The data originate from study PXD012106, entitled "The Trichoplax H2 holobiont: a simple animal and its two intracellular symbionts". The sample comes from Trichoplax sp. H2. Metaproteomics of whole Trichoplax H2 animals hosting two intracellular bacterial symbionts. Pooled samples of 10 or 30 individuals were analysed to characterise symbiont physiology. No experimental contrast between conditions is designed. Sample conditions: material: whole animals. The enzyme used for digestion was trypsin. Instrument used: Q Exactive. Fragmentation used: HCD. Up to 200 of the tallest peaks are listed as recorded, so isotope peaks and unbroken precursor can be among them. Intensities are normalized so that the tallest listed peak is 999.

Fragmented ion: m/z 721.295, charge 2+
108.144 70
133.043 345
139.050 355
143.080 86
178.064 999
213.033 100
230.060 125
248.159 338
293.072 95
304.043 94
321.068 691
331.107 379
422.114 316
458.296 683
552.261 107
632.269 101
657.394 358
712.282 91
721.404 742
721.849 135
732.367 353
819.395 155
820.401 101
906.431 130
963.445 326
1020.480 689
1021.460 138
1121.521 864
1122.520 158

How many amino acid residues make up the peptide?
14 residues long.

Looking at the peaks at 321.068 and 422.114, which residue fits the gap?
Measured gap 101.046 versus residue mass 101.048: a match to threonine (T).

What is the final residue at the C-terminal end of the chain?
Residue: lysine (K).

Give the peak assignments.
a1	133.043
y2	248.159
a2	293.072
b2	321.068
b3	422.114
y4	458.296
y12-H2O^2	552.261
y13-H2O^2	632.269
precursor-H2O^2	712.282
y7	732.367
y8	819.395
y8 M+1	820.401
y9	906.431
y10	963.445
y11	1020.480
y12	1121.521
y12 M+1	1122.520

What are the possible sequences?
* C(+57.02)C(+57.02)TGGSSGGC(+57.02)PLTK [firm]

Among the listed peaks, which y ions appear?
y2, y4, y7, y8, y9, y10, y11 and y12.